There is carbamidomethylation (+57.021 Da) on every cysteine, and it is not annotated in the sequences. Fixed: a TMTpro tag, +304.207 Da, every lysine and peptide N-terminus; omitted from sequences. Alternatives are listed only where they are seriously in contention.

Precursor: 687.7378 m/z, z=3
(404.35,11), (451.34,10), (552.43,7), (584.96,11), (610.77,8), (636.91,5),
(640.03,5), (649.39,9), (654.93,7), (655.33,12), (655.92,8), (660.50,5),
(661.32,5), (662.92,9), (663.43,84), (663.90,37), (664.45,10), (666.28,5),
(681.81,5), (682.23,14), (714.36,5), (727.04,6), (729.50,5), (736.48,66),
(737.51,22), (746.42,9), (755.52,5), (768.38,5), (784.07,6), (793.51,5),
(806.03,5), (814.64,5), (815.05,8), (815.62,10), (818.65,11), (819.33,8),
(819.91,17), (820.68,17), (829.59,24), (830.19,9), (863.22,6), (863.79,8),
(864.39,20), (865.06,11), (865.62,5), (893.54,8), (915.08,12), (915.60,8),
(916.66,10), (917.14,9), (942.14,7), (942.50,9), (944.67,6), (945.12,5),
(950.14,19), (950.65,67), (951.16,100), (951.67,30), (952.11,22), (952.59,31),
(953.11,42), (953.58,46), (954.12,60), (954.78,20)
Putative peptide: VSNCQKPSTK 98%
Mods: only the fixed ones
Chemical formula: C70[13C]21H156N18[15N]6O26S
Monoisotopic mass: 2060.1870 Da
Error: +2.2 ppm
Explained intensity: 25%
Backbone bonds with an ion: 6 of 9
Residues the ladder does not order: S2-C4, P7-S8
Fragment ions:
451.34	y1
552.43	y2
736.48	y4
584.96	y5++
649.39	y6++
829.59	y9++
404.35	b1
893.54	b5
663.43	b6++
755.52	b8++
806.03	b9++
746.42	b8-H2O++
737.51	y4 M+1

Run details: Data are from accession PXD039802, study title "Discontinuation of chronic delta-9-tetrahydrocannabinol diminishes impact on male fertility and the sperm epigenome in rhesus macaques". Sample origin: Macaca mulatta. Sample details: run type: fraction series; material: seminal fluid; mixed conditions: pre-THC, moderate THC, heavy THC and post-discontinuation samples plus pooled reference. The peptides come from proteins digested with trypsin. Spectra from Orbitrap Fusion. The fragment scans are low resolution (about ±0.5 m/z).